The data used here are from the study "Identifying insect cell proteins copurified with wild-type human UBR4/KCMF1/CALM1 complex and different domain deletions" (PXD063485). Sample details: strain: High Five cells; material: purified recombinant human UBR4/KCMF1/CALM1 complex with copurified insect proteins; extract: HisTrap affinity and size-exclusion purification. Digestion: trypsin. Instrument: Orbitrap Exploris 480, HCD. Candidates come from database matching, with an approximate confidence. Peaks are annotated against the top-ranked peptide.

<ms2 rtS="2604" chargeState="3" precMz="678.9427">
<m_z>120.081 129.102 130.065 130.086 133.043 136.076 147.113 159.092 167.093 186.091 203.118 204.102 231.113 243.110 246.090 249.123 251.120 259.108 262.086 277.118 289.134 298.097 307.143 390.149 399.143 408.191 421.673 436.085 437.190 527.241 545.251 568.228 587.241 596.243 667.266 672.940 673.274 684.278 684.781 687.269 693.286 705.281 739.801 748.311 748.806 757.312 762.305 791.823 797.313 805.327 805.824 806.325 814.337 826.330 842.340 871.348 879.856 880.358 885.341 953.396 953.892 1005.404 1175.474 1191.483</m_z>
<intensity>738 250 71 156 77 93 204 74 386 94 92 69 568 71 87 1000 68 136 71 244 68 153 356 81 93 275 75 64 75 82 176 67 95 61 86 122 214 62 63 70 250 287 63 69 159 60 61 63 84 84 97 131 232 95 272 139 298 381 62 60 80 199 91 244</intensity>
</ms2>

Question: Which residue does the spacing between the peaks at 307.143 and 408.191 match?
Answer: Spacing 101.048 -> threonine (T), residue mass 101.048.

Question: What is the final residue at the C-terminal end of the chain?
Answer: Lysine (K).

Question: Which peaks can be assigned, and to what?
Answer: 147.113 [y1] | 307.143 [y2] | 408.191 [y3] | 545.251 [y4] | 705.281 [y5] | 842.340 [y6] | 421.673 [y6^2+] | 1005.404 [y7] | 1191.483 [y8] | 596.243 [y8^2+] | 693.286 [y9^2+] | 757.312 [y10^2+] | 814.337 [y11^2+] | 879.856 [y12^2+] | 953.396 [y13^2+] | 277.118 [b2] | 129.102 [y1-H2O] | 130.086 [y1-NH3] | 289.134 [y2-H2O] | 527.241 [y4-H2O] | 687.269 [y5-H2O] | 587.241 [y8-H2O^2+] | 684.278 [y9-H2O^2+] | 748.311 [y10-H2O^2+] | 748.806 [y10-NH3^2+] | 805.824 [y11-NH3^2+] | 871.348 [y12-NH3^2+] | 259.108 [b2-H2O] | 390.149 [b3-H2O] | 826.330 [b6-H2O] | 1175.474 [b8-H2O] | 249.123 [a2] | 672.940 [precursor-H2O^3+] | 673.274 [precursor-NH3^3+] | 243.110 [internal NQ] | 246.090 [internal MN] | 262.086 [internal TC(+57.02)] | 298.097 [internal HC(+57.02)] | 399.143 [internal C(+57.02)HT] | 437.190 [internal NQH(+57.02)] | 568.228 [internal MNQH(+57.02)] | 120.081 [F immonium] | 133.043 [C(cam) immonium] | 136.076 [Y immonium] | 159.092 [W immonium] | 684.781 [y9-H2O^2+ 13C] | 806.325 [y11-NH3^2+ 13C] | 880.358 [y12^2+ 13C] | 953.892 [y13^2+ 13C]

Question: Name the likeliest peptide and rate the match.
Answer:
- EFMNQH(+57.02)WYHC(+57.02)HTC(+57.02)K - highly likely

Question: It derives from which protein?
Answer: Protein purity of essence (LOC113494523, A0A7E5VK81), residues 1750 to 1763.